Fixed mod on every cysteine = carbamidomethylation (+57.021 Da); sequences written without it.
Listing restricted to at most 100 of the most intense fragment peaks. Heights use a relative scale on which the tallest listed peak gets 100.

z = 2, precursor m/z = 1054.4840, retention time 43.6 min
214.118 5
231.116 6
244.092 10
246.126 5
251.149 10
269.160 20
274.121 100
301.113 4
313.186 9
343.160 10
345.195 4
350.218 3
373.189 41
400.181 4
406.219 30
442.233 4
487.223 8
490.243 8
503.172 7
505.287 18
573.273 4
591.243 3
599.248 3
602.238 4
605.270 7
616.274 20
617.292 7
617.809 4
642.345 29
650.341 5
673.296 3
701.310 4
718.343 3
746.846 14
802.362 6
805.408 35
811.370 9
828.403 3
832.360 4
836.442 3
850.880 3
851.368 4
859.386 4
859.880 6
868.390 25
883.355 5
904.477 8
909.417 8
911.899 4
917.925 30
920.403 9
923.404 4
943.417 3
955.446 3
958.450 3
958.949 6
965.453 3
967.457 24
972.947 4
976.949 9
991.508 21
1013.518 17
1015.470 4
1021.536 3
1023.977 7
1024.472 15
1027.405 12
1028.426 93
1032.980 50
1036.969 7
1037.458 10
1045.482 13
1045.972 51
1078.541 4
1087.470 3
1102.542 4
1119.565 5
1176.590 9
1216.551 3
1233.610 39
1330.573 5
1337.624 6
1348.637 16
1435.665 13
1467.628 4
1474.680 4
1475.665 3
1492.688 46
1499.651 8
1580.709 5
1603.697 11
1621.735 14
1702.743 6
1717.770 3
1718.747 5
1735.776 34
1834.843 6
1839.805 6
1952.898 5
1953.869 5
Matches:
* (+43.01)-MVVNEGSDGGQSVYHVHLH (confidence 99%)
Share of listed intensity explained: 69% | Source protein: Adenosine 5'-monophosphoramidase HINT1 (HINT1, P49773) | Location: 96-114 | Species: Homo sapiens | Order not fixed by the main ion series: none
Annotated peaks: int VN (214.118), int NE (244.092), a2 (246.126), y2-H2O (251.149), y2 (269.160), b2 (274.121), int NEG (301.113), int VVN (313.186), int VNE (343.160), a3 (345.195), int VHL (350.218), b3 (373.189), int VNEG (400.181), y3 (406.219), y4 (505.287), b5-NH3 (599.248), b5 (616.274), y5 (642.345), b6 (673.296), y13^2+ (718.343), y14^2+ (746.846), y15-H2O^2+ (802.362), y6 (805.408), y15^2+ (811.370), y16-H2O^2+ (859.386), y16-NH3^2+ (859.880), y16^2+ (868.390), y7 (904.477), y17-NH3^2+ (909.417), b17-NH3^2+ (911.899), y17^2+ (917.925), b17^2+ (920.403), y18-H2O^2+ (958.450), y18-NH3^2+ (958.949), y18^2+ (967.457), b18^2+ (976.949), y8 (991.508), prec-H2O^2+ (1045.482), prec-NH3^2+ (1045.972), y9-NH3 (1102.542), y9 (1119.565), y10 (1176.590), y11 (1233.610), y12 (1348.637), y13 (1435.665), y14-H2O (1474.680), y14-NH3 (1475.665), y14 (1492.688), y15 (1621.735), b16 (1702.743), y16-H2O (1717.770), y16-NH3 (1718.747), y16 (1735.776), y17 (1834.843), b17 (1839.805), b18 (1952.898)

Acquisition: Source species: Homo sapiens. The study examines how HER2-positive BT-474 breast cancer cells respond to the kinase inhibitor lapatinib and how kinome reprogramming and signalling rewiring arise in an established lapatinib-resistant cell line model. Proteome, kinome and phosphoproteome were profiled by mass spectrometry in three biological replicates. Recorded for this sample: strain: BT-474; material: cultured breast cancer cells; extract: full proteome, hydrophilic strong anion exchange fractionation; fraction: 19. Fragmentation was done with HCD.